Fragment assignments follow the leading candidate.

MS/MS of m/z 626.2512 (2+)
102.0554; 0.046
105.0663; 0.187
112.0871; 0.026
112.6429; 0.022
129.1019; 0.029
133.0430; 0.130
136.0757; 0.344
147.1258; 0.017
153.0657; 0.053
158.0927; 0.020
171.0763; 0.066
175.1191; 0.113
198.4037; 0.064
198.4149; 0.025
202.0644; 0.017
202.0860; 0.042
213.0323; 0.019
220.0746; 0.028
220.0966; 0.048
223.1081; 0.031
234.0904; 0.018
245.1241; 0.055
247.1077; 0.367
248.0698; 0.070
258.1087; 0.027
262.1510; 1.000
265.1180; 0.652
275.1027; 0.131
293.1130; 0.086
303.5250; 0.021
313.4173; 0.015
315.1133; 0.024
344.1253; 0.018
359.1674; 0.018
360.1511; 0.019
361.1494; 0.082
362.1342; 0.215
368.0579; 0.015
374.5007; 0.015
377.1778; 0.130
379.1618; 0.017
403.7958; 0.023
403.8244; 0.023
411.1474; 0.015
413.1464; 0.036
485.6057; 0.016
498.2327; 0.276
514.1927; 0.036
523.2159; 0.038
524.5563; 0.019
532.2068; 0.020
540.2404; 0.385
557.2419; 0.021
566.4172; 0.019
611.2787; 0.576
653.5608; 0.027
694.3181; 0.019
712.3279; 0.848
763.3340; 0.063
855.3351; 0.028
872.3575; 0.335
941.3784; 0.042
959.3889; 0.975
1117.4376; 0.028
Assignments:
| m/z | ion |
|---|---|
| 175.1191 | y1 +R |
| 262.1510 | y2 +S |
| 377.1778 | y3 +D |
| 540.2404 | y4 +Y |
| 611.2787 | y5 +A |
| 712.3279 | y6 +T |
| 872.3575 | y7 +C[Carbamidomethyl] |
| 959.3889 | y8 +S |
| 293.1130 | b2 +EY |
| 158.0927 | y1-17 |
| 245.1241 | y2-17 |
| 359.1674 | y3-18 |
| 360.1511 | y3-17 |
| 523.2159 | y4-17 |
| 694.3181 | y6-18 |
| 855.3351 | y7-17 |
| 941.3784 | y8-18 |
| 275.1027 | b2-18 |
| 362.1342 | b3-18 |
| 102.0554 | a1 |
| 265.1180 | a2 |
| 220.0746 | internal SC[Carbamidomethyl]-28 |
| 248.0698 | internal SC[Carbamidomethyl] |
| 112.0871 | imm(R-17) |
| 133.0430 | imm(C(cam)) |
| 136.0757 | imm(Y) |
Best hit: EYSC[Carbamidomethyl]TAYDSR - 0.99
PTMs: carbamidomethylation on C4; Elemental formula: C51H74N14O21S; Error: +0.4 ppm; Matched intensity: 77%; Cleavages seen: 8 of 9; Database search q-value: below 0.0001; Precursor neutral mass: 1250.488 Da

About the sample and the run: Derived from Schistosoma mansoni. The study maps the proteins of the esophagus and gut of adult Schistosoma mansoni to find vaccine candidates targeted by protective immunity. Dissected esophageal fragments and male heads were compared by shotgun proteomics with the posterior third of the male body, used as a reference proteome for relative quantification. Conditions of this sample: material: esophageal fragment; time: adult, 45 days after mouse infection. The protein sample was treated with trypsin for digestion.